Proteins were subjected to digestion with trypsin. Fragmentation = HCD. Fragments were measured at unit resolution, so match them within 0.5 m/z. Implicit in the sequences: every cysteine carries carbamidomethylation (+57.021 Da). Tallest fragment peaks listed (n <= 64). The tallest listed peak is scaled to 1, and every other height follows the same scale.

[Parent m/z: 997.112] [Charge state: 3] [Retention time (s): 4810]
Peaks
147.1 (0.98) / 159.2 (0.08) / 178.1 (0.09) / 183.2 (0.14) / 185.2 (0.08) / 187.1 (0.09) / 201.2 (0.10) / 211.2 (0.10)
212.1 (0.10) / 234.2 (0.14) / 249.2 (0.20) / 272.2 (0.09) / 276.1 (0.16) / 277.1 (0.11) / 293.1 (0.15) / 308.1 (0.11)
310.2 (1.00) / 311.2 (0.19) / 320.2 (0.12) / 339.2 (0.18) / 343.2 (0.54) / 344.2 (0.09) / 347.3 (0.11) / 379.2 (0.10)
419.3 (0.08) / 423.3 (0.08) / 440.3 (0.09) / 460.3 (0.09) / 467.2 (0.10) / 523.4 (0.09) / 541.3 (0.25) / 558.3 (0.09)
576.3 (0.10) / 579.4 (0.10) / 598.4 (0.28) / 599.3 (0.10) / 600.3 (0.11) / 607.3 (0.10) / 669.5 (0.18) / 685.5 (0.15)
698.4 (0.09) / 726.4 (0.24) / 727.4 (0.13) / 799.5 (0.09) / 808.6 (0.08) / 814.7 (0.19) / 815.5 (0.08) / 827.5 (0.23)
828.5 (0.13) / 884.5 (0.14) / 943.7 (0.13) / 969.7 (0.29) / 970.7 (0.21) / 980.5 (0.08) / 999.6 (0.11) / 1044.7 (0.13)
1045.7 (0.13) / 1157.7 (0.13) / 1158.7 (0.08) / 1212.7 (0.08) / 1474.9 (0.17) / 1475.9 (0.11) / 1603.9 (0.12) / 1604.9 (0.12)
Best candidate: RADPSAQTGICM[Oxidation]AVEGDNCVFDGVIYQ
Match confidence: high, 99%
Peptide ends: one end was not made by the enzyme; Order taken from the database: R1-D3, S5-A6, I10-C11, M12-V14, G16-V24
Annotated peaks:
- 147.1: y_1 +Q
- 310.2: y_2 +Y
- 423.3: y_3 +I
- 343.2: b_3 +RAD
- 440.3: b_4 +P
- 598.4: b_6 +SA
- 726.4: b_7 +Q
- 827.5: b_8 +T
- 884.5: b_9 +G
- 1157.7: b_11 +IC
- 1474.9: b_14 +M[Oxidation]AV
- 1603.9: b_15 +E
- 980.5: b_10-NH3
- 698.4: a_7
- 799.5: a_8
- 579.4: y_5 or b_11²⁺
- 599.3: b_6+i
- 727.4: b_7+i
- 828.5: b_8+i
- 1158.7: b_11+i
- 1475.9: b_14+i
- 1604.9: b_15+i